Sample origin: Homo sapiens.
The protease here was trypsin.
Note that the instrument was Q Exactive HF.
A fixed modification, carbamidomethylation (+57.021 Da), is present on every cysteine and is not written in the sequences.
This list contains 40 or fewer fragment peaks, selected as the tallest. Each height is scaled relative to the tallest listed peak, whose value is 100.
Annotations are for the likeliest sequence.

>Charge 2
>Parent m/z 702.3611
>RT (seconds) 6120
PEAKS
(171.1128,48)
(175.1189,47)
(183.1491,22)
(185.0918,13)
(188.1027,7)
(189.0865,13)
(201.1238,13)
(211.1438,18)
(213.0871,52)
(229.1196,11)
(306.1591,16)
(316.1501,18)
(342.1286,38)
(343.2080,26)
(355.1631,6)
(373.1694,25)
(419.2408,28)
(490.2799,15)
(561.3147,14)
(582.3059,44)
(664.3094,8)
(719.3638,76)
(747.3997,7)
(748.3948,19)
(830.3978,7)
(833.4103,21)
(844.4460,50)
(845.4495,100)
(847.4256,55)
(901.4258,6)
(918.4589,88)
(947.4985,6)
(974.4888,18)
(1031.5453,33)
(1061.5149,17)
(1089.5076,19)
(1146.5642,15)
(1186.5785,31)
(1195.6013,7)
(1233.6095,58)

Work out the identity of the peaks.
[(175.1189, "y1"), (306.1591, "y2"), (419.2408, "y3"), (582.3059, "y4"), (719.3638, "y5"), (847.4256, "y6"), (918.4589, "y7"), (1031.5453, "y8"), (1146.5642, "y9"), (1233.6095, "y10"), (171.1128, "b2"), (373.1694, "b4"), (830.3978, "y6-NH3"), (901.4258, "y7-NH3"), (355.1631, "b4-H2O"), (201.1238, "IS internal"), (229.1196, "DL internal"), (316.1501, "ISD internal")]

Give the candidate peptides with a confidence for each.
GISDLAQHYLMR
Estimated confidence: secure
Likely interfering peptide: DTPDEPWAFPAR (2+), giving y3 343.2080, y4 490.2799, y5 561.3147, y7 844.4460